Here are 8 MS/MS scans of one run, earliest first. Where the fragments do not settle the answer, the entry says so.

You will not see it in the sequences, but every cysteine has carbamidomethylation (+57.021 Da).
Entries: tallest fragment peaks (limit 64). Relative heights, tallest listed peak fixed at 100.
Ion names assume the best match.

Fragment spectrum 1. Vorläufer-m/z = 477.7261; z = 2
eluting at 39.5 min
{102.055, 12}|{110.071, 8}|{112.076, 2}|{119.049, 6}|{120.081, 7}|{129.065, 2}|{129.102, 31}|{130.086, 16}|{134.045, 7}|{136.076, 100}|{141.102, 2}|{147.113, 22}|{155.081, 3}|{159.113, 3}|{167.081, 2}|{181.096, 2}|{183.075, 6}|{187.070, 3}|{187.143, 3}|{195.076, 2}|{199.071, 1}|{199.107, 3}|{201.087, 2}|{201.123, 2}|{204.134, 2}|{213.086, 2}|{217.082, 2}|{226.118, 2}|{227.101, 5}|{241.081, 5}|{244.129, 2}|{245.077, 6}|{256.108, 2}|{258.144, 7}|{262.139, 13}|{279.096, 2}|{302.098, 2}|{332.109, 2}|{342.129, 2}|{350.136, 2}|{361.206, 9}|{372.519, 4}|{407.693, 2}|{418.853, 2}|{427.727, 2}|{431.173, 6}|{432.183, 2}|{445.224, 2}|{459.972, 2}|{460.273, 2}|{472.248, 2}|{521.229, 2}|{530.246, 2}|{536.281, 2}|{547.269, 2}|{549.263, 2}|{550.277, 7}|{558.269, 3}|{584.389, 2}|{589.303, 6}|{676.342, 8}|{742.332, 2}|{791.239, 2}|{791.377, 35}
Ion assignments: imm E 102.055, y1-H2O 129.102, y1-NH3 130.086, imm Y 136.076, y1 147.113, internal-SE-H2O 199.071, internal-SE 217.082, y2-H2O 244.129, y2 262.139, b2 279.096, internal-N(deam)SE 332.109, y3 361.206, internal-N(deam)SEV 431.173, y4 460.273, y6 676.342, y7 791.377
Possible sequences:
* YN(deam)SEVVDK (confidence 99%)
Mods: deamidation on N2

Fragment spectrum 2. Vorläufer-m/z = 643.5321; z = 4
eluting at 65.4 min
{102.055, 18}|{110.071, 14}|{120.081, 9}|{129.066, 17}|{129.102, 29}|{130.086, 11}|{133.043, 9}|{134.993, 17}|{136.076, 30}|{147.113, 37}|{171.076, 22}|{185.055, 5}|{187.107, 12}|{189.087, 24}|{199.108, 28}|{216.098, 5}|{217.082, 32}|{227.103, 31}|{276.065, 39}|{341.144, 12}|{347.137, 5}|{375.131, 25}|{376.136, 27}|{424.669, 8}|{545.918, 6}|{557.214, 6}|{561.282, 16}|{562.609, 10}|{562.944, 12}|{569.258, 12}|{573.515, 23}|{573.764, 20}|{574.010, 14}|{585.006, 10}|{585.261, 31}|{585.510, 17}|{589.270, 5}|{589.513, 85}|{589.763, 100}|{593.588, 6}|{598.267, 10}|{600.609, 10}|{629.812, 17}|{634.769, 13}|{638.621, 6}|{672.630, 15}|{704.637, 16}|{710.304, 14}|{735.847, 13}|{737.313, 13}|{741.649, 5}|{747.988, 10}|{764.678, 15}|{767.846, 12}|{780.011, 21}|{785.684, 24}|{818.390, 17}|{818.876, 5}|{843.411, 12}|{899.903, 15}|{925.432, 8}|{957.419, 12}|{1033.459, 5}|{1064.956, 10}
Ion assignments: imm E 102.055, imm H 110.071, imm F 120.081, y1-H2O 129.102, y1-NH3 130.086, imm Y 136.076, y1 147.113, a2 189.087, b2 217.082, internal-PEN 341.144, y14^3 545.918, b5 557.214, y10^2 561.282, y11^2 629.812, y16^3 638.621, y18^3 710.304, y13-CH4SO^2 735.847, y13^2 767.846, y20^3 785.684, y14^2 818.390, y15^2 899.903, y16^2 957.419, y18^2 1064.956
Possible sequences:
* TDPENTDYTM(ox)EHGATRNFQAEK (confidence 90%)
Mods: oxidation on M10

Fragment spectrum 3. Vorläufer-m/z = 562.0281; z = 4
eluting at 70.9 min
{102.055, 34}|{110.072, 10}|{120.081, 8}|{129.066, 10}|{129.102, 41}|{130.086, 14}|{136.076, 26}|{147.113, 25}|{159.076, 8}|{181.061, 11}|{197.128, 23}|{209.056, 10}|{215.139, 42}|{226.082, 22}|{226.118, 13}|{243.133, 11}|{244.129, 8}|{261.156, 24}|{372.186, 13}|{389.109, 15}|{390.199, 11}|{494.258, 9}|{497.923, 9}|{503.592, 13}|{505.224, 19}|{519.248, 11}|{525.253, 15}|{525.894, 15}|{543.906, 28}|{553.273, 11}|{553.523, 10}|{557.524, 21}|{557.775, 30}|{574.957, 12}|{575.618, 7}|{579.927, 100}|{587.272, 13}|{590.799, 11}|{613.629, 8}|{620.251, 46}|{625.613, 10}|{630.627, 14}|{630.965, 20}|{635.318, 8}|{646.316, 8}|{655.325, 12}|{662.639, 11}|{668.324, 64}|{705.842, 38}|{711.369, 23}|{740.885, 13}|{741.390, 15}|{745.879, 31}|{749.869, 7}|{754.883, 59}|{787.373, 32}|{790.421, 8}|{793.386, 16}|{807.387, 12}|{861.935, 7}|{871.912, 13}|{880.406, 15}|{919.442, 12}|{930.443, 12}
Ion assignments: a1 102.055, imm H 110.072, imm F 120.081, y1-H2O 129.102, y1-NH3 130.086, y1 147.113, a2 215.139, b2 243.133, y2-NH3 244.129, y2 261.156, y3-H2O 372.186, y3 390.199, y4 505.224, prec-H2O^4 557.524, prec-NH3^4 557.775, y5 620.251, y16^3 630.627, y16^3+i 630.965, y17^3 668.324, b12-H2O^2 711.369, b13-H2O^2 754.883, b15-H2O^2 861.935, b16-H2O^2 919.442
Possible sequences:
* EILTRAHEREFGSVDDENK (confidence 90%)
Mods: none

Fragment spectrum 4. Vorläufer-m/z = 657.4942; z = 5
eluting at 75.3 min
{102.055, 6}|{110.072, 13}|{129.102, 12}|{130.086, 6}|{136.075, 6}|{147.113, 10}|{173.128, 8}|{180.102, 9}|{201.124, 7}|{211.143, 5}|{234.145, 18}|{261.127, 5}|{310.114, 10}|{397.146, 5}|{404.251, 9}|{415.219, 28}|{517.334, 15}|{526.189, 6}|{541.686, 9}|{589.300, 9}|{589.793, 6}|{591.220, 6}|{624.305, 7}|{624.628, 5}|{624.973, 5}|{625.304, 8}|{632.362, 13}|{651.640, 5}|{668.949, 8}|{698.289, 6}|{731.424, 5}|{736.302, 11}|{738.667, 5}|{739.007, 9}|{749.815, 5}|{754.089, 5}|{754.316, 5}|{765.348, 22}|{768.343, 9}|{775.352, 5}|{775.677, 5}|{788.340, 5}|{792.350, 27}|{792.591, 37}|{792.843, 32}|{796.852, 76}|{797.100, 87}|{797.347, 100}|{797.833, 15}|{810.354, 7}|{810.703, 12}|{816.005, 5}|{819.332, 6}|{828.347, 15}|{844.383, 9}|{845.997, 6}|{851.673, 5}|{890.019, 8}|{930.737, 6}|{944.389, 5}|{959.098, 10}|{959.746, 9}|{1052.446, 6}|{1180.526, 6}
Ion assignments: imm E 102.055, imm H 110.072, y1-H2O 129.102, y1-NH3 130.086, y1 147.113, y2 234.145, y4 404.251, y5 517.334, y6 632.362, y7 731.424, y20^3 738.667, y20^3+i 739.007, b14-NH3^2 754.316, y14^2 765.348, b23^3 851.673, y26^3 959.098, b19^2 1052.446
Possible sequences:
* VN(deam)GHSEETSQSPNRTEPHDSDCSVDLGISK (confidence 70%)
* VNGHSEETSQSPN(deam)RTEPHDSDCSVDLGISK (confidence 10%)
* VNGHSEETSQ(deam)SPNRTEPHDSDCSVDLGISK (confidence 5%)

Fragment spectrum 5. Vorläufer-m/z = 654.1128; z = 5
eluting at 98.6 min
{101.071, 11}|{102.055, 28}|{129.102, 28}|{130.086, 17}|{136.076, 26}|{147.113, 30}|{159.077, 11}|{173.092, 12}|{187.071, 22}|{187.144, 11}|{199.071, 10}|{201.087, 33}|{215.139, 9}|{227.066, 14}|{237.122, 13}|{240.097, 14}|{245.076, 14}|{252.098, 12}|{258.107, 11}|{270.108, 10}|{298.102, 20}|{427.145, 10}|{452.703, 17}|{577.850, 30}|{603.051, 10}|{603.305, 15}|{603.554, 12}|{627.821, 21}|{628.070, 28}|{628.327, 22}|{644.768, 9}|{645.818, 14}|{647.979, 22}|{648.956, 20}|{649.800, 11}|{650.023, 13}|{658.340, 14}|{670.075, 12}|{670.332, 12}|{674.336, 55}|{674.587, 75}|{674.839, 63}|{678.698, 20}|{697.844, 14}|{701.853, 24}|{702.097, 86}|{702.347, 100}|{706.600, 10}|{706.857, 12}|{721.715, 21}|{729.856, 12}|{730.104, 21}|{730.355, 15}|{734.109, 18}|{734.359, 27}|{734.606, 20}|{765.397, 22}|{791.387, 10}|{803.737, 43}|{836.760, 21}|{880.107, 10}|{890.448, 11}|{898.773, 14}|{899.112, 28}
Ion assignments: imm Q 101.071, a1 102.055, y1-H2O 129.102, y1-NH3 130.086, y1 147.113, b2-H2O 227.066, b2 245.076, b3-H2O 298.102, b4-H2O 427.145, y10^2 577.850, y18^3 678.698, y19^3 721.715, y20^3 765.397, y21^3 803.737, y22^3 836.760, y24^3 898.773, y24^3+i 899.112
Possible sequences:
* EN(deam)AEQGEVDMESHRNANAEPAVQRTLLEK (confidence 90%)
Mods: deamidation on N2

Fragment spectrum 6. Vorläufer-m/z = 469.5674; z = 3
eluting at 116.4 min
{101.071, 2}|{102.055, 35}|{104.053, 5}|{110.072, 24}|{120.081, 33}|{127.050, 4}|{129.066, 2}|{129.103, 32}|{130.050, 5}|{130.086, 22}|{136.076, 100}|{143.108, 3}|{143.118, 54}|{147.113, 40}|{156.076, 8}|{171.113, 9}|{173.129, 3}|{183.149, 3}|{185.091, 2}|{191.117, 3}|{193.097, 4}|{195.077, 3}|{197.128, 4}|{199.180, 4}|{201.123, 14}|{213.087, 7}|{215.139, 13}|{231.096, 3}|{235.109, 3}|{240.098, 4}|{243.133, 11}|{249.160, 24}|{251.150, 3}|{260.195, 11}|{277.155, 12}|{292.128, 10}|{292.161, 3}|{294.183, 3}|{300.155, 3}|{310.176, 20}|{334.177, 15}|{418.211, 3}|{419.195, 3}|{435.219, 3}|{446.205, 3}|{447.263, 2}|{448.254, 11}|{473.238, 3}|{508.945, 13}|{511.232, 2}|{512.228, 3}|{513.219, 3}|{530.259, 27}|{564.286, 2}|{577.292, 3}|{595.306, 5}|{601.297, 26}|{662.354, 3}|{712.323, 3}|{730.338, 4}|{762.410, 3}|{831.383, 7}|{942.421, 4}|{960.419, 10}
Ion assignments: internal-AG-CO 101.071, imm E 102.055, internal-AG 129.066, y1-H2O 129.103, y1-NH3 130.086, imm Y 136.076, a2 143.118, y1 147.113, b2 171.113, internal-ET-H2O 213.087, internal-LE-CO 215.139, internal-ET 231.096, internal-LE 243.133, internal-LY-CO 249.160, internal-LY 277.155, internal-AGY 292.128, y2 310.176, b3 334.177, b4 447.263, y3 473.238, y4 530.259, y5 601.297, y6-H2O 712.323, y6 730.338, y7 831.383, y8-H2O 942.421, y8 960.419
Possible sequences:
* GLYLETEAGYYK (confidence 99%)
Mods: none

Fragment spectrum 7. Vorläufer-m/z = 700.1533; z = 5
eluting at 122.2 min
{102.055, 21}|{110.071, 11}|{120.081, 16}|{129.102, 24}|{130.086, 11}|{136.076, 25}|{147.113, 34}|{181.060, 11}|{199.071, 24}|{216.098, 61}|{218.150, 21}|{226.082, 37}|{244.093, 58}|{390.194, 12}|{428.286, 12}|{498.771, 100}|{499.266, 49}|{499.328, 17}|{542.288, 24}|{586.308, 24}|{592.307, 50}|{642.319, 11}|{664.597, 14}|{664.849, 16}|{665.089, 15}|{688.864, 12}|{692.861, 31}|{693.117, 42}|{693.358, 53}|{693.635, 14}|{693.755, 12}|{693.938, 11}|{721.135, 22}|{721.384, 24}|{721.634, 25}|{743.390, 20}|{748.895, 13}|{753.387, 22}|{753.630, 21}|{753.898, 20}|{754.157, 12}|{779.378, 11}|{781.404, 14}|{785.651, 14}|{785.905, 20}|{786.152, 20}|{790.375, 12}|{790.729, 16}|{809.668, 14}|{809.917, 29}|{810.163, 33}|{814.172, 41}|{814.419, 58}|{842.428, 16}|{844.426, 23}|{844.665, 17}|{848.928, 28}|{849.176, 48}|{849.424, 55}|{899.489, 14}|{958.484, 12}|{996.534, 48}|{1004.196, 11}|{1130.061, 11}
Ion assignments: imm E 102.055, imm H 110.071, y1-H2O 129.102, y1-NH3 130.086, y1 147.113, a2 216.098, y2 218.150, b2-H2O 226.082, b2 244.093, y4 428.286, y10^2 498.771, y5 499.328, y11^2 542.288, y17^3 592.307, y7 743.390, y9 899.489, y10 996.534, b20-H2O^2 1130.061
Possible sequences:
* NEN(deam)EEILERPAQLANARETPHSPGVEDAPIAK (confidence 35%)
* NENEEILERPAQ(deam)LANARETPHSPGVEDAPIAK (confidence 25%)
* NENEEILERPAQLAN(deam)ARETPHSPGVEDAPIAK (confidence 20%)

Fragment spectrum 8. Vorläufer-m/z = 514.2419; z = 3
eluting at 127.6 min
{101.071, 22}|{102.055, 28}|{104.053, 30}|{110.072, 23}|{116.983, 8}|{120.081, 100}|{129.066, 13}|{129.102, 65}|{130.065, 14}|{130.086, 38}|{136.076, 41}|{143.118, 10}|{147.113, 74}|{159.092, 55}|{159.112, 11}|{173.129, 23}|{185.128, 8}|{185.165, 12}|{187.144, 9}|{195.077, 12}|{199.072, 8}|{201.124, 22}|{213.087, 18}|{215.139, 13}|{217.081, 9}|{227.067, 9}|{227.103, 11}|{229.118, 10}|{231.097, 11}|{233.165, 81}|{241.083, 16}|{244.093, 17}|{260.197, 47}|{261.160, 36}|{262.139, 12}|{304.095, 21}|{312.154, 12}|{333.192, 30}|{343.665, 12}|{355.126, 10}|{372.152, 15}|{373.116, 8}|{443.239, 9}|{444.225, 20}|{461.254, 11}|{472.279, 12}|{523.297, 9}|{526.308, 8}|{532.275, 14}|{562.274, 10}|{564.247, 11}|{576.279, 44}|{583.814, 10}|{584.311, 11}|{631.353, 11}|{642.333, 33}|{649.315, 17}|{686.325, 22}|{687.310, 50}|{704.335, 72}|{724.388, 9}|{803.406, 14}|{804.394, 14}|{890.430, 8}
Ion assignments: imm Q 101.071, imm M 104.053, imm F 120.081, y1-H2O 129.102, y1-NH3 130.086, y1 147.113, imm W 159.092, a2 233.165, internal-QD 244.093, b2 261.160, internal-MGD 304.095, y2 333.192, y5-H2O^2 343.665, internal-QDQ 372.152, y3-H2O 443.239, y3-NH3 444.225, y3 461.254, b5 564.247, y4 576.279, y5-H2O 686.325, y5-NH3 687.310, y5 704.335, y6 803.406, y7 890.430
Possible sequences:
* FIMGDSSVQDQWK (confidence 99%)
Mods: none

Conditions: The sample under study is from Homo sapiens. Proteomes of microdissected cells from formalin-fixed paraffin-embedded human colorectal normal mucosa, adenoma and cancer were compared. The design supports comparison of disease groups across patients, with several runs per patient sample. FFPE tissue microdissection, protein extraction, digestion, LC-MS/MS on Q Exactive; total protein approach quantification. Experimental condition: material: colorectal tissue, microdissected cells (FFPE); clinical group: adenoma. Peptides were generated by digestion with trypsin. Precursors were fragmented using HCD.